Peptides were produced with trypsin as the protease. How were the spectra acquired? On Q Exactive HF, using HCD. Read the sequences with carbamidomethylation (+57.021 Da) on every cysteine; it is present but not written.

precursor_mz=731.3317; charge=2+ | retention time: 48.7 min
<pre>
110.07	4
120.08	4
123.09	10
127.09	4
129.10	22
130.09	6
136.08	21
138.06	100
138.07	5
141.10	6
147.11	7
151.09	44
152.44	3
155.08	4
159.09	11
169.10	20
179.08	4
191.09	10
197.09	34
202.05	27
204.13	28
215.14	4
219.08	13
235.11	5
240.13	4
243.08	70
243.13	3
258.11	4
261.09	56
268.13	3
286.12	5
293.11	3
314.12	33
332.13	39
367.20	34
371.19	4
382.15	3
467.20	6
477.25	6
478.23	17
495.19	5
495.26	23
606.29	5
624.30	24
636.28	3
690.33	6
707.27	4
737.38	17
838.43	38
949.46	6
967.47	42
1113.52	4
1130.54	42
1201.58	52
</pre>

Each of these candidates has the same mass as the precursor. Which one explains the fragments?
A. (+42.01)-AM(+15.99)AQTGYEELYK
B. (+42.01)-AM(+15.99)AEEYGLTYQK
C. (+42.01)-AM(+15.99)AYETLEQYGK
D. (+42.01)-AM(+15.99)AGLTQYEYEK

Selected: C, (+42.01)-AM(+15.99)AYETLEQYGK.

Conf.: 85%
Fragment matches:
129.10,y1-H2O
130.09,y1-NH3
136.08,Imm-Y
147.11,y1
191.09,internal M(+15.99)A-CO
197.09,b2-CH4SO
204.13,y2
215.14,internal TL
219.08,internal M(+15.99)A
235.11,internal AY
243.08,b2-H2O
243.13,internal LE
258.11,internal EQ
261.09,b2
268.13,b3-CH4SO
293.11,internal YE
314.12,b3-H2O
332.13,b3
367.20,y3
371.19,internal LEQ
467.20,a4
477.25,y4-H2O
478.23,y4-NH3
495.19,b4
495.26,y4
606.29,y5-H2O
624.30,y5
707.27,b6-H2O
737.38,y6
838.43,y7
949.46,y8-H2O
967.47,y8
1130.54,y9
1201.58,y10